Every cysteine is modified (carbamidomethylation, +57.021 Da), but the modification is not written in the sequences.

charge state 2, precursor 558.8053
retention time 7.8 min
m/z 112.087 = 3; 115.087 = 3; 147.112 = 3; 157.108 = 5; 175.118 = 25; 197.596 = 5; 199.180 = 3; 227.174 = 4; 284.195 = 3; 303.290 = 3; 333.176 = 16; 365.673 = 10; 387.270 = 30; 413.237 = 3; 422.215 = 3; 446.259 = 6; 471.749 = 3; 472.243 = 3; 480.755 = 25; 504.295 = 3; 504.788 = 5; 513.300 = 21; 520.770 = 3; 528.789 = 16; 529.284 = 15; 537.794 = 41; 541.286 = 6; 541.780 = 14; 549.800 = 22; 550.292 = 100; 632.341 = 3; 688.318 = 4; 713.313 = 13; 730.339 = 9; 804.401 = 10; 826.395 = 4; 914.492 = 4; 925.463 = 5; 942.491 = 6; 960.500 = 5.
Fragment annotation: 175.118: y1 +R; 387.270: y3 +LV; 804.401: y7; 960.500: y8 +R; 480.755: y8^2; 730.339: b6; 365.673: b6^2; 422.215: b7^2 +L; 942.491: b8 +V; 471.749: b8^2; 157.108: y1-H2O; 472.243: y8-NH3^2; 713.313: b6-NH3; 826.395: b7-NH3; 925.463: b8-NH3; 914.492: a8; 549.800: prec-H2O^2; 550.292: prec-NH3^2; 112.087: Imm-R-NH3
Sequences that fit: {"RRAACDLVR": "firm, 98%"}
Chemical formula: C44H81N19O13S
Backbone bonds with an ion: 5 of 8
From protein: Exportin-2 (CSE1L, P55060)
Protein positions: 383-391
Taxon: Homo sapiens
Order taken from the database: A3-D6

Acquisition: The sample was obtained from Homo sapiens. Proteins were digested with trypsin. Fragmentation | HCD.